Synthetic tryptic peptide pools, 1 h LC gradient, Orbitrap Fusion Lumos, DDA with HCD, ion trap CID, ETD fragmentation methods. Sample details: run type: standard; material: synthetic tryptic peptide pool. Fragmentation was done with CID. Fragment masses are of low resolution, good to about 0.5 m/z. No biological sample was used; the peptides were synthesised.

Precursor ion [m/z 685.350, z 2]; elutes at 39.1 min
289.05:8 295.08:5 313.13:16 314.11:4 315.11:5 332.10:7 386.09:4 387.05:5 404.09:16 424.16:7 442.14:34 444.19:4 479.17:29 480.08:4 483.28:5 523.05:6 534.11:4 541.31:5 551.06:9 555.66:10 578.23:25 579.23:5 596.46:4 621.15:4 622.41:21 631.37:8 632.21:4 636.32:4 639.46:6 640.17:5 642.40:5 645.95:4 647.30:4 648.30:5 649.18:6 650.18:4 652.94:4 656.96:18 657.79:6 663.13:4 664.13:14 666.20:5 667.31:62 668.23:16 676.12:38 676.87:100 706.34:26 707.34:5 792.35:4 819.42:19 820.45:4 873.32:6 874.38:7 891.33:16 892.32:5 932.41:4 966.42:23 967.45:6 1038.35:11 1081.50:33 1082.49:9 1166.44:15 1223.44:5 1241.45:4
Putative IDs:
  C(cam)QDFLKVFQGK	0.99
Calculated mass: 1368.6860 Da; Share of listed intensity explained: 49%; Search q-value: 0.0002; Residues the ladder does not order: C1-Q2
Peak labels:
289.05 8 b2
295.08 5 n/a
313.13 16 n/a
314.11 4 n/a
315.11 5 y3-NH3
332.10 7 y3
386.09 4 b3-H2O
387.05 5 b3-NH3
404.09 16 b3
424.16 7 n/a
442.14 34 n/a
444.19 4 n/a
479.17 29 y4
480.08 4 y4 iso1
483.28 5 n/a
523.05 6 a4
534.11 4 b4-NH3
541.31 5 y9²⁺
551.06 9 b4
555.66 10 n/a
578.23 25 y5
579.23 5 y5 iso1
596.46 4 n/a
621.15 4 n/a
622.41 21 n/a
631.37 8 n/a
632.21 4 n/a
636.32 4 n/a
639.46 6 n/a
640.17 5 n/a
642.40 5 n/a
645.95 4 n/a
647.30 4 n/a
648.30 5 n/a
649.18 6 n/a
650.18 4 n/a
652.94 4 n/a
656.96 18 n/a
657.79 6 n/a
663.13 4 n/a
664.13 14 b5
666.20 5 n/a
667.31 62 n/a
668.23 16 n/a
676.12 38 parent-H2O²⁺
676.87 100 n/a
706.34 26 y6
707.34 5 y6 iso1
792.35 4 b6
819.42 19 y7
820.45 4 y7 iso1
873.32 6 b7-H2O
874.38 7 b7-NH3
891.33 16 b7
892.32 5 b7 iso1
932.41 4 n/a
966.42 23 y8
967.45 6 y8 iso1
1038.35 11 b8
1081.50 33 y9
1082.49 9 y9 iso1
1166.44 15 b9
1223.44 5 b10
1241.45 4 n/a